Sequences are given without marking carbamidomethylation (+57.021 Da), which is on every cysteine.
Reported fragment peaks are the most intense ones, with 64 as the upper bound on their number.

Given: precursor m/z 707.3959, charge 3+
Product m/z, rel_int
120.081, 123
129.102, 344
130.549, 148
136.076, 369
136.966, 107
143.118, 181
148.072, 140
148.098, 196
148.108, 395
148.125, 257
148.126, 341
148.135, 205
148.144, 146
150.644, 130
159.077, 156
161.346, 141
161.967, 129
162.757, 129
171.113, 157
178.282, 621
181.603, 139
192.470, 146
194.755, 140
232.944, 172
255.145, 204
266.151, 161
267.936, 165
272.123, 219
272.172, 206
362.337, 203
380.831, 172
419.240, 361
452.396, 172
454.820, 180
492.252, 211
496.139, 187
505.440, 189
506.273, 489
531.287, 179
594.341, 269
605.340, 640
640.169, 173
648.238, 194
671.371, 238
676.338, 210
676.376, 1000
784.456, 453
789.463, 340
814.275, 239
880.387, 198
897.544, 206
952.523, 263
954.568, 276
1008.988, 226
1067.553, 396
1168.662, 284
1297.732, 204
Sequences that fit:
- ADIKTAALIGVDYLAVSFPR (prob. 99%)
Error: -0.9 ppm
Taxon: Escherichia coli
Residues the ladder does not order: A1-A7, P19-R20
Identified fragments: y2 272.172, y3 419.240, y4 506.273, y5 605.340, y6 676.376, y7 789.463, y8 952.523, y9 1067.553, b7 671.371, b8 784.456, b9 897.544, b10 954.568, b12 1168.662, y2-NH3 255.145, a2 159.077, internal IG-CO 143.118, internal IG 171.113, internal GVD 272.123, immonium F 120.081, immonium Y 136.076

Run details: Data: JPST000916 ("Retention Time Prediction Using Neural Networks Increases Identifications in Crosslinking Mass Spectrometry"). The sample comes from Escherichia coli. Digestion: trypsin. Mass spectrometer: Q Exactive.